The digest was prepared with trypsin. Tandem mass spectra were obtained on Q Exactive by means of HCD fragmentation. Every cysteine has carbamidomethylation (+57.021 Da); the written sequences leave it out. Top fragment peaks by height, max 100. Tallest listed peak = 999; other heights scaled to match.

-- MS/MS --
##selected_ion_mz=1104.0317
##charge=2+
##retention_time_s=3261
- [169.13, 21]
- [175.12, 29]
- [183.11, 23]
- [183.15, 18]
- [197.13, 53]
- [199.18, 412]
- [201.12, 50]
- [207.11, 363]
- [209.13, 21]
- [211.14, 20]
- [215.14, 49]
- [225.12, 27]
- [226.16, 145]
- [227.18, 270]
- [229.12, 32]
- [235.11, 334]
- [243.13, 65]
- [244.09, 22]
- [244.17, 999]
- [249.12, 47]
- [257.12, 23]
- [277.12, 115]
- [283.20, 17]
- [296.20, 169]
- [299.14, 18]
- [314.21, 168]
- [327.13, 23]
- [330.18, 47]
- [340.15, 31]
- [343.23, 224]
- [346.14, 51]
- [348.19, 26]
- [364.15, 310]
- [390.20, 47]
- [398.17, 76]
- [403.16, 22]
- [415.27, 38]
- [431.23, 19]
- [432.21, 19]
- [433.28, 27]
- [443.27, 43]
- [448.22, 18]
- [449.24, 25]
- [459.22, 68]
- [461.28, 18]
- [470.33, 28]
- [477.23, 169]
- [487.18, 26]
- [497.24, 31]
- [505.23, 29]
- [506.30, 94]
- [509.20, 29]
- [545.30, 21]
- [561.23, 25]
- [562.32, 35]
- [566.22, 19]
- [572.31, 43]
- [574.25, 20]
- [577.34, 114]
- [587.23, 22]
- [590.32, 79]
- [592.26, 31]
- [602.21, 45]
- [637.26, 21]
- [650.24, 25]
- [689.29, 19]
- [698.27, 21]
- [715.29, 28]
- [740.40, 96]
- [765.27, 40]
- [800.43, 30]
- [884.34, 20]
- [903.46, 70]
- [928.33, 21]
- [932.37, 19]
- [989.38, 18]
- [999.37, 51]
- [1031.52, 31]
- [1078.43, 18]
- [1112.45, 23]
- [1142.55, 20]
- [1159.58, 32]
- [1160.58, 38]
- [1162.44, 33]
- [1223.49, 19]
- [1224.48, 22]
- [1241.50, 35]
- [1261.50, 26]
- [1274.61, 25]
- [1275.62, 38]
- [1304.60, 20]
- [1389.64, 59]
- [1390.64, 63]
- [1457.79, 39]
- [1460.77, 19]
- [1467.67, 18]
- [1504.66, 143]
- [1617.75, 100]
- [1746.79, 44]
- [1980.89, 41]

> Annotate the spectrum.
- y2, 244.17
- y3, 343.23
- y4, 506.30
- y5, 577.34
- y6, 740.40
- y7, 903.46
- y8, 1031.52
- y9, 1159.58
- y10, 1274.61
- y11, 1389.64
- y12, 1504.66
- y13, 1617.75
- y14, 1746.79
- y16, 1980.89
- b2, 227.18
- b3, 314.21
- b4, 461.28
- b5, 590.32
- b11, 1304.60
- b12, 1467.67
- y2-H2O, 226.16
- y9-NH3, 1142.55
- b3-H2O, 296.20
- b4-H2O, 443.27
- b5-H2O, 572.31
- b7-H2O, 800.43
- a2, 199.18
- a4, 433.28
- a5, 562.32
- int(VP-CO), 169.13
- int(IS-H2O), 183.11
- int(VP), 197.13
- int(IS), 201.12
- int(SF-CO), 207.11
- int(EL-CO), 215.14
- int(EL-H2O), 225.12
- int(LD), 229.12
- int(SF), 235.11
- int(EL), 243.13
- int(DQ), 244.09
- int(FE-CO), 249.12
- int(QQ), 257.12
- int(FE), 277.12
- int(YY-CO), 299.14
- int(YY), 327.13
- int(ISF-H2O), 330.18
- int(SFE-H2O), 346.14
- int(ISF), 348.19
- int(SFE), 364.15
- int(FEL), 390.20
- int(YYA), 398.17
- int(AYVP), 431.23
- int(ISFE), 477.23
- int(N(+0.98)DQQ), 487.18
- int(YAYV), 497.24
- int(FELD), 505.23
- int(YYAY), 561.23
- y9 iso1, 1160.58
- y10 iso1, 1275.62
- y11 iso1, 1390.64

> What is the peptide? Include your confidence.
  LISFELDN(+0.98)DQQYYAYVPK - highly likely, 95%

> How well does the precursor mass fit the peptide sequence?
The calculated m/z is 1104.0308, so the error is +0.8 ppm.

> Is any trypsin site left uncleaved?
No.

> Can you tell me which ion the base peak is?
The annotation at m/z 244.17 is y2, which stands for the last 2 residues (PK), charge 1+.